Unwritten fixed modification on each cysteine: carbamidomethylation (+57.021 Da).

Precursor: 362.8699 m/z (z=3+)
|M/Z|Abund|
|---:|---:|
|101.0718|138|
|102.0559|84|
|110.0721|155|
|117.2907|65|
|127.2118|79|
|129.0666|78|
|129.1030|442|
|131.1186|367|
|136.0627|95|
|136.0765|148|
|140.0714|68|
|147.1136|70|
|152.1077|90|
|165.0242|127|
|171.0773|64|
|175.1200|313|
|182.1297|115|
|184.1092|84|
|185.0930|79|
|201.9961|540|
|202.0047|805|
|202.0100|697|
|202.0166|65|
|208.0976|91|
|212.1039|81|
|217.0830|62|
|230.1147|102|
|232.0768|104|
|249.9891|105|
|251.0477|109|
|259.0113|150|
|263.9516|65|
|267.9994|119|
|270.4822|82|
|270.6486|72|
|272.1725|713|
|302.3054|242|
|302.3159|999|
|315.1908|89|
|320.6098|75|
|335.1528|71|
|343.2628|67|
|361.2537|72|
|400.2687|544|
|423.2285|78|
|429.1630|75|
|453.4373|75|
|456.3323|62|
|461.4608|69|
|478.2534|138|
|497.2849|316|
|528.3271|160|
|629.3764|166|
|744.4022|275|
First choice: IQTDTQKPR (high)
Molecular formula: C45H79N15O16; Intensity explained: 26%; Bonds covered: 7 of 8; From protein: Nephronectin (NPNT, A0AAA9SAW4); Protein's organism: Bos taurus
Labelled peaks:
Q immonium 101.0718
y1 175.1200
y2 272.1725
y5^2 315.1908
y3 400.2687
y7^2 423.2285
y8-18^2 478.2534
y4 528.3271
y5 629.3764
y6 744.4022

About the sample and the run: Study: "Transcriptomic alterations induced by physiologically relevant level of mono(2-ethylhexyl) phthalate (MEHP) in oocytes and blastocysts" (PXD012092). In terms of species, the sample is from Bos taurus. Enzyme used for proteolysis: trypsin. The peptides were measured on Q Exactive.